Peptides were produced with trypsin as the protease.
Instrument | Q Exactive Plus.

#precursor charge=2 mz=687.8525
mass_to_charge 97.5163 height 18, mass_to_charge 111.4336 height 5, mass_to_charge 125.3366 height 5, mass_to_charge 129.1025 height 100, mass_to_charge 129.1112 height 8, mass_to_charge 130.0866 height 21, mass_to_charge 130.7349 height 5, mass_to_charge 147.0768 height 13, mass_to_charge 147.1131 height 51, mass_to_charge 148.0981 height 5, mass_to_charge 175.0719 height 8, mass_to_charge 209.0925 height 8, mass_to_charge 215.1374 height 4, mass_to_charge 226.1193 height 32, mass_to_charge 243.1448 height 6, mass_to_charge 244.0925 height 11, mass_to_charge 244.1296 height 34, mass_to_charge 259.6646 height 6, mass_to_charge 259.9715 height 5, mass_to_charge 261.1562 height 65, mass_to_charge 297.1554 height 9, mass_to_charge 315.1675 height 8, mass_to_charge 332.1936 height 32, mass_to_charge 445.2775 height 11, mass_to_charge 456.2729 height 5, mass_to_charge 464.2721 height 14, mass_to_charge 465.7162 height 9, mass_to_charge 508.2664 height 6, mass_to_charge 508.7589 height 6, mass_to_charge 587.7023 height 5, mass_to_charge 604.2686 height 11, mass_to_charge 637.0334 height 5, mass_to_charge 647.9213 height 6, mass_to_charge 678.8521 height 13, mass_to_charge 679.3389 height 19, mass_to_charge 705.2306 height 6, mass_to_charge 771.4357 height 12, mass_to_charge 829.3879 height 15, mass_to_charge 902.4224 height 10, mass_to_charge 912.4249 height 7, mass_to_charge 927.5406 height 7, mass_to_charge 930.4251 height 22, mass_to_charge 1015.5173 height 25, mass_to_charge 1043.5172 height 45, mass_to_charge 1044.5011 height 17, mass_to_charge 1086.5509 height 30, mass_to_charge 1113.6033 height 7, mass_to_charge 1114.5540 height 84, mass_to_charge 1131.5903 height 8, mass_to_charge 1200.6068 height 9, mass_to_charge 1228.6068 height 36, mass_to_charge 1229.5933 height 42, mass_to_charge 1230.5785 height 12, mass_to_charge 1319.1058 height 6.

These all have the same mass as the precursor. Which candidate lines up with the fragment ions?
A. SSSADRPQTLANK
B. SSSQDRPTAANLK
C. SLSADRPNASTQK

A

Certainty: 99%
Interpreted peaks:
129.10 → y1-18
130.09 → y1-17
147.08 → a2
147.11 → y1
175.07 → b2
215.14 → internal TL
226.12 → internal PQ
243.14 → y2-18
244.09 → b3-18
244.13 → y2-17
261.16 → y2
315.17 → y3-17
332.19 → y3
445.28 → y4
464.27 → y8^2
465.72 → b9^2
604.27 → b6
678.85 → prec-18^2
679.34 → prec-17^2
771.44 → y7
829.39 → b8
912.42 → b9-18
927.54 → y8
930.43 → b9
1015.52 → a10
1043.52 → b10
1086.55 → a11
1113.60 → y10
1114.55 → b11
1200.61 → a12
1228.61 → b12